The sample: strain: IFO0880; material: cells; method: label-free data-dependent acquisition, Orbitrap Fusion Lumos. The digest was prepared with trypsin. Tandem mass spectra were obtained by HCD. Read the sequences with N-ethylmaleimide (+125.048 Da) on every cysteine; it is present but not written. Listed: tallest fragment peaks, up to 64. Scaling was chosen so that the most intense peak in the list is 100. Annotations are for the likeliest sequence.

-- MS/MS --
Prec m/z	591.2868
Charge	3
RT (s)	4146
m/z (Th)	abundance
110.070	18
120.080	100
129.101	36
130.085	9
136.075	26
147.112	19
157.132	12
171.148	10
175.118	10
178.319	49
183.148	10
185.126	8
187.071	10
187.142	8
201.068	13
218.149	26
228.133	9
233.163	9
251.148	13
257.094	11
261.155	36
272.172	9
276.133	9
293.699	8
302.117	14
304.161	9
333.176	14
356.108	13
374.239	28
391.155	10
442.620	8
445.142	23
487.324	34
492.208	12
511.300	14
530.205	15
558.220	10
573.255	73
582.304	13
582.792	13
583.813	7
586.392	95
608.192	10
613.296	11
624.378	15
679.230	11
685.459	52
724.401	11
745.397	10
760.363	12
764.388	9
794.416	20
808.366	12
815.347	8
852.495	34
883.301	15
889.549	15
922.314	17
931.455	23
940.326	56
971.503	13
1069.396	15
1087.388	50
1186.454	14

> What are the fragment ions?
m/z 147.11: y1
m/z 261.16: y2
m/z 374.24: y3
m/z 487.32: y4
m/z 586.39: y5
m/z 293.70: y5 2+
m/z 685.46: y6
m/z 889.55: y8
m/z 764.39: y14 2+
m/z 883.30: b8
m/z 940.33: b9
m/z 1087.39: b10
m/z 1186.45: b11
m/z 129.10: y1-H2O
m/z 130.09: y1-NH3
m/z 356.11: b3-H2O
m/z 608.19: b5-H2O
m/z 679.23: b6-H2O
m/z 922.31: b9-H2O
m/z 1069.40: b10-H2O
m/z 187.07: int(DA)
m/z 228.13: int(LN)
m/z 110.07: Imm-H
m/z 120.08: Imm-F

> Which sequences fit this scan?
EDEHDAGEGFVVLLNK
Est. probability: 99%

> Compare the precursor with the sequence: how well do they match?
From the calculated m/z, 591.2881, an error of -2.2 ppm follows.

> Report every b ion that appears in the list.
b8, b9, b10 and b11.

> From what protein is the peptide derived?
ATP adenylyltransferase (Rt10032_c01g0357, A0A511K7M5, Rhodotorula toruloides), residues 94 to 109 (shared; other genes: 3).